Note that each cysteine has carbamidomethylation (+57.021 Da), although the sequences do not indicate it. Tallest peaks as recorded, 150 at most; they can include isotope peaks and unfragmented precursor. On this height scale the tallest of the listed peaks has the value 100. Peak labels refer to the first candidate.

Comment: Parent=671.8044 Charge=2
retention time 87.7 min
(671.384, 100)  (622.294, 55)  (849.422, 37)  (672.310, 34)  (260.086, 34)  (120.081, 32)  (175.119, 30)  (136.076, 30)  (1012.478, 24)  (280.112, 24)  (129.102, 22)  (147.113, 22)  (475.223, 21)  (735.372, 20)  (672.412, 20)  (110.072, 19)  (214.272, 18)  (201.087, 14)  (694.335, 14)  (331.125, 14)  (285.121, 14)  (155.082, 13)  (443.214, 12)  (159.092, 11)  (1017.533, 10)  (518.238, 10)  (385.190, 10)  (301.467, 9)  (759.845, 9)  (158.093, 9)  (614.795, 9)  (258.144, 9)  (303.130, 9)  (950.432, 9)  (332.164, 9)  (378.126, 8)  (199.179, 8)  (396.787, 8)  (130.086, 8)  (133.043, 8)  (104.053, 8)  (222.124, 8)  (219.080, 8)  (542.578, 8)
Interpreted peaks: 175.119: y1 | 475.223: y4 | 622.294: y5 | 735.372: y6 | 849.422: y7 | 1012.478: y8 | 260.086: b3 | 331.125: b4 | 158.093: y1-NH3 | 303.130: a4 | 120.081: Imm-F | 136.076: Imm-Y
Leading candidate: SDGAYNIFANDR
Match confidence: 0.99
Other candidates: n/a
Chemical formula: C57H83N17O21
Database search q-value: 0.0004
Residues the ladder does not order: S1-G3, A9-D11

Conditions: Sample species: Sus scrofa domesticus. For digestion, trypsin was used. MS/MS on Q Exactive HF, fragmentation by HCD.